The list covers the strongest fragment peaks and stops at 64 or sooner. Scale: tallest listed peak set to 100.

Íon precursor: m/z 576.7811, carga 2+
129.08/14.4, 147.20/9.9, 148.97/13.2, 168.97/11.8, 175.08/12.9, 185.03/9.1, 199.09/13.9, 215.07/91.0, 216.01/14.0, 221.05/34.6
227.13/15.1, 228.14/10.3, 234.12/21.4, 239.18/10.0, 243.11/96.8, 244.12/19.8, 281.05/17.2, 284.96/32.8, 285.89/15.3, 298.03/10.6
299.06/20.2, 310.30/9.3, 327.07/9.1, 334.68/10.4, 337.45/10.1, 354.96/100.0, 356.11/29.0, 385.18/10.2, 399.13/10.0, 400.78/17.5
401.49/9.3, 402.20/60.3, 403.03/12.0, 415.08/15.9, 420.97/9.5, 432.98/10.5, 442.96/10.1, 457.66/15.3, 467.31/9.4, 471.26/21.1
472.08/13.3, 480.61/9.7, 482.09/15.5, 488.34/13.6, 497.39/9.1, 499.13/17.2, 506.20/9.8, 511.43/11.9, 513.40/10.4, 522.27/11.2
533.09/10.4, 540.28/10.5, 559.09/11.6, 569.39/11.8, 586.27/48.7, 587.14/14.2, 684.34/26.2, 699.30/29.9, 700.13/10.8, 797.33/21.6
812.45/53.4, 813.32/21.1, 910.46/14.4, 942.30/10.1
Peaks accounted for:
147.20 y1 +K
234.12 y2 +S
402.20 y4 +PA
284.96 y5²⁺ +S[Phospho]
684.34 y6 +D
797.33 y7 +L
399.13 y7²⁺
910.46 y8 +I
243.11 b2 +IE
129.08 y1-H2O
385.18 y4-NH3
471.26 y5-H3PO4
586.27 y6-H3PO4
699.30 y7-H3PO4
812.45 y8-H3PO4
215.07 a2
403.03 y4 M+1
587.14 y6-H3PO4 M+1
700.13 y7-H3PO4 M+1
813.32 y8-H3PO4 M+1
Sequence: IEILDS[Phospho]PASK
Confidence in the match: 98%
Mods: phosphorylation on S6 | Calculated mass: 1151.5475 Da | Mass error: +0.1 ppm | Share of listed intensity explained: 48% | Source protein: NOP protein chaperone 1 (Nopchap1, Q9CX66) | Taxon: Mus musculus

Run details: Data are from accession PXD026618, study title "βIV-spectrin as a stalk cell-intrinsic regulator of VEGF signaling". The specimen is from Mus musculus. Experimental condition: material: endothelial cells; extract: phosphopeptide enrichment, Fe-NTA. Instrument used: Orbitrap Fusion Lumos. Fragment masses are of low resolution, good to about 0.5 m/z.